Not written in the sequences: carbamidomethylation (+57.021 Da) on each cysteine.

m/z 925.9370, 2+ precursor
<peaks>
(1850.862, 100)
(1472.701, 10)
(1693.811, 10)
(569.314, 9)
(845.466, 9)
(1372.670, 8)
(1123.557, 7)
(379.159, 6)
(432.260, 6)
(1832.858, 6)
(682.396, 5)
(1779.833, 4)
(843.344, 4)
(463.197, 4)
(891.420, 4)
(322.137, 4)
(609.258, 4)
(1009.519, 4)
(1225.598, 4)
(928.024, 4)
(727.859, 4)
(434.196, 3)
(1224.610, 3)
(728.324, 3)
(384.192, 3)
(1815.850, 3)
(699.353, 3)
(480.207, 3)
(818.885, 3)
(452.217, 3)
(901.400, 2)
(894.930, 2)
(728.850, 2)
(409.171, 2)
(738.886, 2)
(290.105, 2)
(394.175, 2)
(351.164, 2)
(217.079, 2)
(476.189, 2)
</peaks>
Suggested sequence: ASGYTFTDYYIHWVK - 0.99
Modifications: none
Elemental formula: C90H119N19O24
Mass error: -4.4 ppm
Matched intensity: 70%
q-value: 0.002
Protein's organism: Rattus norvegicus
Precursor neutral mass: 1849.859 Da
Annotation:
m/z 322.137: int. GYT
m/z 351.164: a4
m/z 379.159: b4
m/z 409.171: int. SGYT
m/z 432.260: y3
m/z 480.207: b5
m/z 569.314: y4
m/z 609.258: b6-H2O
m/z 682.396: y5
m/z 727.859: y11-H2O++
m/z 728.324: b7
m/z 843.344: b8
m/z 845.466: y6
m/z 1123.557: y8
m/z 1224.610: y9
m/z 1472.701: y11
m/z 1779.833: y14
m/z 1850.862: p

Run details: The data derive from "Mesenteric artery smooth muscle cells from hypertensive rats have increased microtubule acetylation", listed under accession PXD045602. Organism of origin: Rattus norvegicus. Recorded for this sample: material: mesenteric artery; extract: anti-acetylated tubulin immunoprecipitation, trypsin and Glu-C digest. Digest: trypsin. MS used: timsTOF Pro. The peak lists were processed by MaxQuant, which moves fragments of known charge to their 1+ m/z.